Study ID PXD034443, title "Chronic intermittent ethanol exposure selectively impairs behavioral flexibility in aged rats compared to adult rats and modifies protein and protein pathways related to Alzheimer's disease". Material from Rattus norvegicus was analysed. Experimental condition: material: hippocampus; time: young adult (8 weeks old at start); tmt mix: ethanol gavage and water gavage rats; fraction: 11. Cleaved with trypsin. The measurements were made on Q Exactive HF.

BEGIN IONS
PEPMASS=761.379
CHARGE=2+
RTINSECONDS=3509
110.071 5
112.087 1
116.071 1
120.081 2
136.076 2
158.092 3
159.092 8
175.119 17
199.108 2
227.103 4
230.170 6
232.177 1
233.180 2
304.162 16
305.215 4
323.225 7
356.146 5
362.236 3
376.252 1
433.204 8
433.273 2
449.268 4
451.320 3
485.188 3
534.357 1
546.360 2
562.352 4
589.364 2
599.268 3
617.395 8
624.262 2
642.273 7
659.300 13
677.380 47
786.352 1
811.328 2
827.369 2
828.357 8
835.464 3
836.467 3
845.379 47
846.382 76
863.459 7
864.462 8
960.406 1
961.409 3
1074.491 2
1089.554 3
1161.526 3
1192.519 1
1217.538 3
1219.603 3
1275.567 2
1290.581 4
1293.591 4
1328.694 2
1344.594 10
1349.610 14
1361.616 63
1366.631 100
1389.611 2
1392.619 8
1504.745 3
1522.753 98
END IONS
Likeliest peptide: (+304.21)-GSLDWPEEER (confidence 0.99)
Formula: C60[13C]7H101N15[15N]2O23
Bond coverage: 8 of 9
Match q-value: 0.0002
Ions assigned: 112.09 -> R-NH3 immonium, 158.09 -> y1-NH3, 159.09 -> W immonium, 175.12 -> y1, 304.16 -> y2, 305.22 -> intact tag, 356.15 -> internal-PEE, 362.24 -> b1, 433.20 -> y3, 449.27 -> b2, 485.19 -> internal-PEEE, 534.36 -> a3, 562.35 -> b3, 642.27 -> y5-NH3, 659.30 -> y5, 677.38 -> b4, 827.37 -> y6-H2O, 828.36 -> y6-NH3, 835.46 -> a5, 836.47 -> a5 13C, 845.38 -> y6, 863.46 -> b5, 960.41 -> y7, 1089.55 -> b7